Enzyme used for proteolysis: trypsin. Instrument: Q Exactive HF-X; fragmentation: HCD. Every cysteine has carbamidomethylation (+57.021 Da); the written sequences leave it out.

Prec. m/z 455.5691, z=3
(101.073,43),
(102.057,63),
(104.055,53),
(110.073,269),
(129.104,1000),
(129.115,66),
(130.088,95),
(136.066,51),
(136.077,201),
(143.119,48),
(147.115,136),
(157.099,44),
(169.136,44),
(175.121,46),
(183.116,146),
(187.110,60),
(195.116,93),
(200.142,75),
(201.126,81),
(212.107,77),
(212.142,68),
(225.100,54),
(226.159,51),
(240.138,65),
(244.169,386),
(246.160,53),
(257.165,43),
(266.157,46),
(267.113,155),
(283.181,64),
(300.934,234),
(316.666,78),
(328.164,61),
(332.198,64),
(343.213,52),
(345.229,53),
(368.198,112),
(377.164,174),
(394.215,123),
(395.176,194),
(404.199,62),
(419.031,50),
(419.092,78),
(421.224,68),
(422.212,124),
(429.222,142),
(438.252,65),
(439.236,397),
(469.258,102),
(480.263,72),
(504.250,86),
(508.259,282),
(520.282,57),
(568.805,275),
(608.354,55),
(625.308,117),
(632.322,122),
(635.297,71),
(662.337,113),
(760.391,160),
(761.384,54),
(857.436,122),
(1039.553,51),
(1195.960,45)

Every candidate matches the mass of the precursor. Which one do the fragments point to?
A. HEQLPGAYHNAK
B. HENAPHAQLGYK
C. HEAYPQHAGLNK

Option A. b and y ions with a match: 10 for A, 2 for B and 2 for C.

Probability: 0.99
Fragment annotation:
mz,ion
129.104,y1-H2O
508.259,b4
110.073,immonium H
136.077,immonium Y
395.176,b3
377.164,b3-H2O
760.391,y7
267.113,b2
429.222,y8++
147.115,y1
857.436,y8
632.322,y5
662.337,b6
469.258,y4
130.088,y1-NH3
201.126,y2-NH3
316.666,y5++
200.142,y2-H2O
480.263,a4
332.198,y3
102.057,immonium E
101.073,immonium Q